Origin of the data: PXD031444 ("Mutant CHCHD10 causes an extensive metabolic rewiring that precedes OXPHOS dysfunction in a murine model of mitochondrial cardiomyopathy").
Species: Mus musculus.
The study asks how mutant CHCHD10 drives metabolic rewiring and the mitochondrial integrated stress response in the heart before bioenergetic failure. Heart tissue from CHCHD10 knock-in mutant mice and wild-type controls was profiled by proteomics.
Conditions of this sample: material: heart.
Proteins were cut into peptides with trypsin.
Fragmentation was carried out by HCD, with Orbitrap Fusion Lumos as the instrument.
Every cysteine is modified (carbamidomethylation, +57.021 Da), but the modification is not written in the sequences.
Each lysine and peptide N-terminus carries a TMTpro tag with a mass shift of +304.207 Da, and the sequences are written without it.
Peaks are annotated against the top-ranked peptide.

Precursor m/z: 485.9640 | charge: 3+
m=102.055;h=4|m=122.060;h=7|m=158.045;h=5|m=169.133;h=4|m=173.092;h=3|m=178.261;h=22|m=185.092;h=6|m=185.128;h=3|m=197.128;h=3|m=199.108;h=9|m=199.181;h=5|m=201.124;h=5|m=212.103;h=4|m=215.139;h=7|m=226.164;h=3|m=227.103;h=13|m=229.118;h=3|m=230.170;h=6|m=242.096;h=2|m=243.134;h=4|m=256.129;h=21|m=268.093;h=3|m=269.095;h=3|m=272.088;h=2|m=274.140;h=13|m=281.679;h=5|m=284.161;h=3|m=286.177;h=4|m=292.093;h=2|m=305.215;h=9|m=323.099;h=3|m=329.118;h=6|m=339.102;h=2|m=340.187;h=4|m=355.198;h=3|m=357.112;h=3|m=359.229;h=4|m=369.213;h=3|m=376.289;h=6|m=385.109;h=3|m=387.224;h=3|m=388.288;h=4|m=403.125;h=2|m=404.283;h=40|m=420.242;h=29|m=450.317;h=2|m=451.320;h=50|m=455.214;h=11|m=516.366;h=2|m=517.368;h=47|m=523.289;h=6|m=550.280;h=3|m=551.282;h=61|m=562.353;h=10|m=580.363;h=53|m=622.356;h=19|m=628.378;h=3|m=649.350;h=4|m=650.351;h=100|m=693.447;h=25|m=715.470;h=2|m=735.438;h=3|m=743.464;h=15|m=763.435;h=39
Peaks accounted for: [(102.06, "immonium E"), (215.14, "internal-LE-CO"), (226.16, "y(1)^2"), (243.13, "internal-LE"), (281.68, "y(2)-H2O^2"), (305.22, "cleaved tag"), (420.24, "b(1)"), (451.32, "y(1)"), (523.29, "a(2)"), (551.28, "b(2)"), (562.35, "y(2)-H2O"), (580.36, "y(2)"), (622.36, "a(3)"), (650.35, "b(3)"), (693.45, "y(3)"), (735.44, "a(4)"), (763.44, "b(4)")]
Proposed sequence: DMVILEK - very likely
PTMs: only the fixed ones; Precursor mass error: +2.6 ppm; Intensity explained: 57%; Bond coverage: 6 of 6; Observed mass: 1454.870 Da